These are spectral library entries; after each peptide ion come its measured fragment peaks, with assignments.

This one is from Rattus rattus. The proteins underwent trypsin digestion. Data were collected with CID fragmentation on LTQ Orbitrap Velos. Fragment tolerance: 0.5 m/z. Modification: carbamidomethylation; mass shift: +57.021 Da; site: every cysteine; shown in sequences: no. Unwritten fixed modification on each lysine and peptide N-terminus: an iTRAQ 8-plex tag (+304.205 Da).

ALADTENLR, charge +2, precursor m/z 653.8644
201.13 [120]; 203.21 [42]; 219.17 [58]; 221.19 [24]; 288.28 [65] y2
304.25 [96]; 305.30 [54]; 345.31 [27]; 348.41 [36]; 375.38 [60]
376.30 [549] b1; 377.30 [62] b1 M+1; 385.37 [59]; 402.30 [232] y3; 403.61 [69]
417.27 [38]; 451.34 [85]; 461.38 [78] a2; 482.89 [31]; 489.33 [252] b2
490.35 [31] b2 M+1; 506.34 [29]; 531.19 [48]; 532.35 [34]; 538.31 [209]
539.32 [37]; 560.35 [149] b3; 561.44 [156]; 571.43 [30]; 572.47 [23]
573.36 [28]; 578.02 [129]; 580.40 [33]; 588.31 [123]; 589.32 [46]
598.42 [23]; 614.25 [60]; 615.21 [153]; 616.15 [37]; 617.29 [23]
619.22 [24]; 621.39 [55]; 622.42 [29]; 626.45 [47]; 632.37 [378] y5
633.37 [30] y5 M+1; 674.41 [35]; 675.45 [570] b4; 676.42 [149] b4 M+1; 719.47 [24]
729.53 [60]; 730.36 [24]; 733.65 [31]; 743.53 [25]; 747.35 [218] y6
748.39 [65] y6 M+1; 756.35 [38]; 758.42 [27] b5-H2O; 765.24 [42]; 770.93 [62]
776.60 [49] b5; 793.82 [31]; 806.46 [67]; 818.46 [383] y7; 819.55 [149] y7 M+1
828.30 [39]; 877.71 [28]; 878.73 [24]; 905.54 [105] b6; 906.53 [45] b6 M+1
931.54 [520] y8; 932.51 [238] y8 M+1; 933.52 [36]; 984.63 [35]; 985.60 [28]
1001.76 [70]; 1002.55 [1000] b7-NH3; 1003.55 [491] b7-NH3 M+1; 1004.54 [28]; 1019.60 [81] b7
1020.53 [28] b7 M+1; 1084.44 [31]; 1086.55 [76]; 1087.52 [39]; 1088.53 [160]
1089.54 [63]; 1132.49 [48]; 1133.62 [24]; 1142.64 [33]; 1144.64 [33]
1146.63 [53]; 1154.56 [32]; 1158.54 [38]; 1160.63 [68]; 1161.63 [47]
1162.59 [85]; 1163.63 [52]; 1164.58 [51]; 1165.61 [48]; 1166.59 [33]
Chance of being right: 0.99

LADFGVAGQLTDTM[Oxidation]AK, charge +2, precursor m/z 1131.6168
361.32 [136]; 362.43 [86]; 404.42 [369]; 405.28 [130]; 406.33 [92]
407.33 [91]; 410.45 [131]; 418.31 [1000] b1; 419.36 [98] b1 M+1; 420.90 [135]
451.37 [255] y1; 488.47 [133]; 604.42 [144] b3; 605.38 [185]; 606.08 [96]
706.27 [211]; 723.81 [80]; 751.52 [227] b4; 762.64 [97]; 770.67 [244] y4
771.53 [118] y4 M+1; 808.51 [169] b5; 809.61 [222]; 821.45 [85]; 823.66 [84]
862.62 [89]; 871.55 [139]; 878.69 [133]; 879.52 [93]; 880.75 [110]
881.50 [91]; 907.70 [267] b6; 908.60 [331]; 950.75 [183]; 968.76 [137]
978.59 [446] b7; 979.72 [218] b7 M+1; 986.67 [112] y6; 1002.52 [100]; 1020.04 [115]
1035.64 [224] b8; 1075.77 [83]; 1090.46 [134]; 1099.54 [95] y7; 1101.73 [99]
1163.71 [470] b9; 1204.53 [157]; 1220.79 [93]; 1236.88 [89]; 1250.86 [98]
1276.85 [227] b10; 1277.90 [145] b10 M+1; 1284.73 [308] y9; 1285.71 [102] y9 M+1; 1291.72 [105]
1292.58 [181]; 1333.52 [151]; 1338.81 [106] y10-NH3; 1355.82 [275] y10; 1356.76 [231] y10 M+1
1357.85 [134]; 1361.03 [163]; 1377.90 [218] b11; 1387.87 [90]; 1448.27 [268]
1449.26 [191]; 1483.93 [96]; 1492.96 [624] b12; 1512.05 [88]; 1579.10 [121]
1585.70 [105]; 1593.98 [123] b13; 1595.06 [145] b13 M+1; 1595.95 [413]; 1596.99 [93]
1638.75 [123]; 1642.21 [87]; 1657.89 [134]; 1658.93 [287] y13; 1660.06 [128] y13 M+1
1662.37 [151]; 1681.24 [105]; 1710.06 [123]; 1741.92 [99]; 1743.17 [217]
1764.98 [99]; 1766.83 [95]; 1774.78 [138]; 1775.89 [174]; 1781.99 [130]
1812.14 [315] b15; 1827.92 [120]; 1847.05 [108]; 1850.20 [123]; 1894.34 [86]
1895.32 [116]; 1958.14 [450]; 1959.06 [383]; 1960.11 [174]; 1981.08 [101]
Chance of being right: 0.99

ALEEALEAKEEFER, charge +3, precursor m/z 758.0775
281.22 [52]; 288.29 [159]; 304.34 [57] y2; 376.38 [198] b1; 402.27 [54]
451.40 [210] y3; 489.47 [105] b2; 515.32 [77]; 564.75 [110]; 565.52 [76]
571.43 [78]; 572.69 [48]; 580.46 [148] y4; 581.46 [60] y4 M+1; 607.10 [165] y7++
613.43 [77]; 618.50 [118] b3; 619.49 [51] b3 M+1; 621.67 [59]; 645.61 [119]
651.49 [51]; 652.61 [55]; 656.35 [64]; 657.22 [52]; 662.58 [85] y8-H2O++
667.48 [69]; 671.21 [94]; 676.63 [51]; 680.36 [136]; 709.41 [141] y5
710.47 [52] y5 M+1; 711.66 [54]; 717.88 [158]; 719.65 [54]; 720.57 [54]
722.04 [53]; 723.10 [70]; 725.39 [52]; 726.36 [67]; 783.38 [71]
784.43 [50]; 785.42 [71]; 790.06 [385]; 817.73 [49]; 818.67 [146] b5
819.63 [78] b5 M+1; 820.49 [76]; 821.30 [74]; 825.49 [79]; 827.82 [61]
828.72 [90]; 838.82 [273]; 839.53 [142]; 846.94 [52]; 847.61 [55]
855.20 [64]; 859.68 [115]; 860.68 [83]; 861.76 [51]; 874.72 [49]
875.92 [85]; 876.80 [73]; 892.78 [72] y12++; 895.17 [49]; 903.66 [65]
908.93 [178]; 909.78 [85]; 910.80 [61]; 911.84 [118] b11++; 912.79 [54]
914.98 [56]; 931.69 [95] b6; 932.68 [56] b6 M+1; 938.21 [52]; 949.27 [346] y13++
950.25 [99]; 975.97 [83]; 976.69 [57]; 984.87 [1000] b12++; 985.76 [377]
991.57 [48]; 992.60 [58]; 993.60 [51]; 1025.41 [53]; 1026.43 [85]
1027.43 [275]; 1028.31 [257]; 1049.59 [73]; 1050.35 [108]; 1054.85 [111]
1055.83 [137]; 1056.87 [115]; 1060.70 [108] b7; 1061.70 [61] b7 M+1; 1062.85 [76]
1063.87 [160]; 1064.87 [162]; 1065.89 [122]; 1066.87 [101]; 1212.72 [52] y7
Chance of being right: 0.99

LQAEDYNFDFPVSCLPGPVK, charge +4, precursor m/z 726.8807
324.41 [76]; 335.30 [23]; 377.28 [25]; 401.44 [552] y5++; 418.35 [97] b1
451.37 [189] y1; 452.44 [29] y1 M+1; 457.80 [23]; 458.50 [24]; 466.24 [26]
467.37 [26]; 512.95 [62]; 546.37 [117] b2; 547.40 [27] b2 M+1; 548.63 [29]
550.41 [40] y2; 557.25 [67]; 569.79 [68]; 570.42 [33]; 576.36 [24]
581.34 [34]; 582.22 [57]; 607.60 [23]; 617.35 [62] b3; 628.10 [40]
643.53 [544] b8++; 644.45 [55]; 647.51 [183] y3; 648.54 [44] y3 M+1; 654.49 [25]
655.39 [40]; 658.49 [43]; 666.56 [30]; 670.27 [31]; 672.06 [126]
679.68 [669] y10++; 680.49 [101]; 683.47 [35]; 691.51 [31]; 692.51 [74]
693.48 [25]; 744.54 [24]; 746.53 [78] b4; 747.57 [26] b4 M+1; 753.21 [173] y11++
754.10 [33]; 760.96 [24]; 765.82 [44]; 766.63 [30]; 774.68 [149] b10++
775.53 [30]; 800.55 [67]; 801.61 [1000] y5; 802.60 [303] y5 M+1; 803.63 [29]
810.72 [317] y12++; 811.57 [90]; 819.42 [87]; 820.49 [31]; 823.50 [32]
855.45 [33]; 858.62 [25]; 859.68 [42]; 861.53 [144] b5; 862.53 [58] b5 M+1
863.71 [47]; 864.51 [23]; 872.75 [196] b12++; 873.71 [40]; 875.39 [24]
884.30 [107] y13++; 885.14 [34]; 907.59 [36]; 915.91 [44]; 916.71 [32]
924.31 [24]; 932.77 [31]; 941.31 [82] y14++; 942.19 [86]; 966.37 [31]
967.51 [32]; 973.56 [25]; 983.48 [34]; 987.25 [108] b14-H2O++; 988.08 [47]
1006.95 [92]; 1007.72 [137]; 1024.57 [80] b6; 1025.57 [40] b6 M+1; 1052.81 [102] b15++
1053.52 [25]; 1080.63 [26]; 1129.93 [28]; 1138.60 [88] b7; 1139.62 [60] b7 M+1
1400.67 [72] b9; 1401.74 [53] b9 M+1; 1547.66 [151] b10; 1548.72 [109] b10 M+1; 1549.79 [30]
Chance of being right: 0.99

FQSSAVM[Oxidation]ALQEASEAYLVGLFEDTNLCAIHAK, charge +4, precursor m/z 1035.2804
329.38 [111]; 346.17 [154]; 386.95 [94] y4++; 432.38 [118]; 451.53 [86] y1
505.06 [63]; 536.90 [63]; 580.27 [75]; 644.18 [74]; 699.35 [131]
707.53 [137]; 724.53 [85]; 731.24 [79]; 734.50 [130]; 743.78 [137]
747.93 [78]; 751.87 [71]; 757.24 [750]; 758.11 [106]; 761.72 [108]
792.41 [252]; 793.04 [148]; 812.99 [152]; 836.46 [196]; 837.07 [146]
844.03 [230]; 862.24 [924] y12++; 882.64 [130]; 889.53 [71]; 891.77 [83]
893.38 [130]; 906.40 [94]; 918.43 [438]; 919.21 [486]; 921.37 [77]
924.78 [442] b6; 935.91 [371]; 936.92 [253]; 938.04 [215]; 940.28 [102]
947.31 [1000] y14++; 948.01 [290]; 948.67 [123]; 972.23 [72]; 975.70 [95]
980.39 [72]; 988.36 [71]; 992.61 [175]; 995.12 [173]; 996.79 [250] y15++
1004.07 [106]; 1004.82 [131]; 1041.41 [86]; 1053.23 [73] y16++; 1054.03 [100]
1071.50 [86]; 1074.58 [239]; 1075.91 [168]; 1079.77 [85]; 1086.22 [141]
1115.15 [65]; 1116.01 [139]; 1123.85 [921] b18++; 1125.12 [90]; 1125.76 [78]
1132.58 [89]; 1134.18 [172]; 1135.48 [527]; 1143.58 [76]; 1152.60 [242]
1153.47 [360]; 1162.60 [76]; 1170.51 [261] y18++; 1171.34 [108]; 1209.31 [292]
1224.60 [63]; 1225.70 [67]; 1235.49 [63]; 1241.80 [122]; 1255.80 [523] b9
1279.10 [82]; 1282.24 [128] b21++; 1304.89 [79] y21-H2O++; 1322.59 [109]; 1323.75 [108]
1332.91 [100]; 1347.27 [109]; 1383.84 [77] b10; 1384.69 [68] b10 M+1; 1494.05 [104]
1506.88 [69]; 1513.70 [216]; 1515.96 [95]; 1583.83 [105] b12; 1584.79 [84] b12 M+1
1782.88 [83]; 1800.17 [140] b14; 1801.98 [77]; 1829.92 [142]; 1957.55 [135]
Chance of being right: 0.99